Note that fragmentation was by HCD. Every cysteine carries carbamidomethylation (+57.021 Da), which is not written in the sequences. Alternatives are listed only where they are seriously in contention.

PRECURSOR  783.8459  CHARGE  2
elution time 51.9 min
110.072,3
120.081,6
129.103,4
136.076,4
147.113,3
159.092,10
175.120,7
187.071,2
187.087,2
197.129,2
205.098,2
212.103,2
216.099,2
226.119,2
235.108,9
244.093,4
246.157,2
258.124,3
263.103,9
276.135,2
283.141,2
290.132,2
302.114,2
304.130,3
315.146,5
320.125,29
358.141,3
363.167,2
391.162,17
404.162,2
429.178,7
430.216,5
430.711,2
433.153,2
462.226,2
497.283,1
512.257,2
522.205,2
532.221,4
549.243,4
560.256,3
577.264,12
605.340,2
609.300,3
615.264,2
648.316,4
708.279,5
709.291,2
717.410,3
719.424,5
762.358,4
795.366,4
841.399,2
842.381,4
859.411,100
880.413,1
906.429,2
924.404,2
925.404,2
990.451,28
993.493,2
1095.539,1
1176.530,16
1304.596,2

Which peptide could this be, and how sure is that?
DFGAWMPNAPSSMR, probability 99%

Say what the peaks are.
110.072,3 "?"
120.081,6 "imm(F)"
129.103,4 "?"
136.076,4 "?"
147.113,3 "?"
159.092,10 "imm(W)"
175.120,7 "y1"
187.071,2 "?"
187.087,2 "?"
197.129,2 "?"
205.098,2 "internal-FG"
212.103,2 "internal-PN"
216.099,2 "?"
226.119,2 "?"
235.108,9 "a2"
244.093,4 "?"
246.157,2 "?"
258.124,3 "internal-AW"
263.103,9 "b2"
276.135,2 "internal-FGA"
283.141,2 "internal-PNA"
290.132,2 "?"
302.114,2 "b3-18"
304.130,3 "?"
315.146,5 "internal-GAW"
320.125,29 "b3"
358.141,3 "?"
363.167,2 "a4"
391.162,17 "b4"
404.162,2 "?"
429.178,7 "?"
430.216,5 "?"
430.711,2 "?"
433.153,2 "?"
462.226,2 "?"
497.283,1 "?"
512.257,2 "?"
522.205,2 "?"
532.221,4 "?"
549.243,4 "?"
560.256,3 "y5-17"
577.264,12 "?"
605.340,2 "?"
609.300,3 "?"
615.264,2 "?"
648.316,4 "y6"
708.279,5 "b6"
709.291,2 "?"
717.410,3 "?"
719.424,5 "?"
762.358,4 "y7"
795.366,4 "?"
841.399,2 "y8-18"
842.381,4 "y8-17"
859.411,100 "y8"
880.413,1 "?"
906.429,2 "?"
924.404,2 "?"
925.404,2 "?"
990.451,28 "y9"
993.493,2 "?"
1095.539,1 "?"
1176.530,16 "y10"
1304.596,2 "y12"

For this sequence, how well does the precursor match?
Taking 783.8450 as the calculated m/z, the error equals +1.1 ppm.

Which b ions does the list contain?
b2, b3, b4 and b6.

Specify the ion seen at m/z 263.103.
The peak at m/z 263.103 is the ion b2, which here means the first 2 residues (DF), charge 1+.